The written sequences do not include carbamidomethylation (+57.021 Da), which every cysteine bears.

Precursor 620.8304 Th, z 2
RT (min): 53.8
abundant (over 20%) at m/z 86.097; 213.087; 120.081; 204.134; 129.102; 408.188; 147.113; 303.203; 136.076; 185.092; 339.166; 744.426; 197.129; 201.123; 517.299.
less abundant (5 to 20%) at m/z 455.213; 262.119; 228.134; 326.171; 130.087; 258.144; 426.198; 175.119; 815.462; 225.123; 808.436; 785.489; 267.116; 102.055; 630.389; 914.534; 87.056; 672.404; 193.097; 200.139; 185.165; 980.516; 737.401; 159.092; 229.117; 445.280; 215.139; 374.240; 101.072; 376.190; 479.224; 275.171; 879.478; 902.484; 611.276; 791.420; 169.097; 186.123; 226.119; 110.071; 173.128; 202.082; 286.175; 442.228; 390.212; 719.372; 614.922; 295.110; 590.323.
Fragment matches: immonium L/I at 86.097, immonium N at 87.056, immonium Q at 101.072, y1-H2O at 129.102, y1-NH3 at 130.087, y1 at 147.113, y2-H2O at 186.123, a2 at 197.129, y2 at 204.134, b2 at 225.123, y3-NH3 at 286.175, y3 at 303.203, b3 at 339.166, b4-H2O at 408.188, b4 at 426.198, NIDV internal at 442.228, b5-H2O at 479.224, y5 at 517.299, b6 at 611.276, y7 at 744.426, y8 at 815.462
Possible sequences:
  (pyro)-QLNSANIDVVGK, probability 99%
Modified residues: cyclisation to pyroglutamate on the N-terminus | Formula: C53H89N15O19 | Monoisotopic mass: 1239.6459 Da | Precursor mass error: +0.3 ppm | Bond coverage: 9 of 11 | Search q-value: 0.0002 | Protein's organism: Psylliodes chrysocephalus | Measured neutral mass: 1239.646 Da

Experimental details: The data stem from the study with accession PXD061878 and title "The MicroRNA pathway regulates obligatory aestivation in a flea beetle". The biological material was derived from Psylliodes chrysocephalus. Conditions of this sample: material: whole body, adult females (pool of 4). Digestion: trypsin. Data were collected with HCD fragmentation on Q Exactive.